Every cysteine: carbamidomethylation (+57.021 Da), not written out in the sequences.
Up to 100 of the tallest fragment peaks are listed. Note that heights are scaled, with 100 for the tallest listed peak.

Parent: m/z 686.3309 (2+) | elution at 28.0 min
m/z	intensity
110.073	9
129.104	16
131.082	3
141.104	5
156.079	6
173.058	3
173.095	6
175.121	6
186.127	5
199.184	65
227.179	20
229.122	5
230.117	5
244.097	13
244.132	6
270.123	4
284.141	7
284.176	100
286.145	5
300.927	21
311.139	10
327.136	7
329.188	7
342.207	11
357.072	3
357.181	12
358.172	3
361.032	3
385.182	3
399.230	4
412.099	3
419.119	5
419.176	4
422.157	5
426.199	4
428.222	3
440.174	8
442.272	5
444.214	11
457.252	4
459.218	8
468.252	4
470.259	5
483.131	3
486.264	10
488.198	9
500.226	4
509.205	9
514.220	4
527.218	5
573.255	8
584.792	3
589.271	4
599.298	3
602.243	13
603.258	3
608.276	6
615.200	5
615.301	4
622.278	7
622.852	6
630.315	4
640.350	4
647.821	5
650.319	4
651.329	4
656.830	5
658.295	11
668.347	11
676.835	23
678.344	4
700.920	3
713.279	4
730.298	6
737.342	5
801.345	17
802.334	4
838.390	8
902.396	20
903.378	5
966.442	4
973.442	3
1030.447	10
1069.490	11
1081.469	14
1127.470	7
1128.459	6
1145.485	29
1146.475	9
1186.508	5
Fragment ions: 156.079 y1+, 270.123 y2+, 488.198 y4+, 602.243 y5+, 730.298 y6+, 801.345 y7+, 902.396 y8+, 973.442 y9+, 1030.447 y10+, 1145.485 y11+, 227.179 b2+, 342.207 b3+, 399.230 b4+, 713.279 y6-NH3+, 737.342 y7-CH4SO+, 838.390 y8-CH4SO+, 1127.470 y11-H2O+, 1128.459 y11-NH3+, 199.184 a2+, 230.117 int(GAT), 244.097 int(DGA), 244.132 int(ATA), 286.145 int(IDG), 357.181 int(IDGA), 110.073 imm. H
Proposed sequence: IIDGATAQNAM(ox)NH (99%)
Chemical formula: C55H90N18O21S
Error: +16.3 ppm
Matched intensity: 38%
Bonds covered: 10 of 12
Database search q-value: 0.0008
Precursor neutral mass: 1370.647 Da
Peptide ends: one end was not made by the enzyme
Order not fixed by the main ion series: A10-M11

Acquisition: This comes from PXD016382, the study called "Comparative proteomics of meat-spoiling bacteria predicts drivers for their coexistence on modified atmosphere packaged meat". The sample: material: bacterial cells; medium: meat simulation medium; time: exponential growth phase. Proteins were proteolysed with trypsin. Precursors were fragmented using HCD; instrument: Q Exactive HF-X.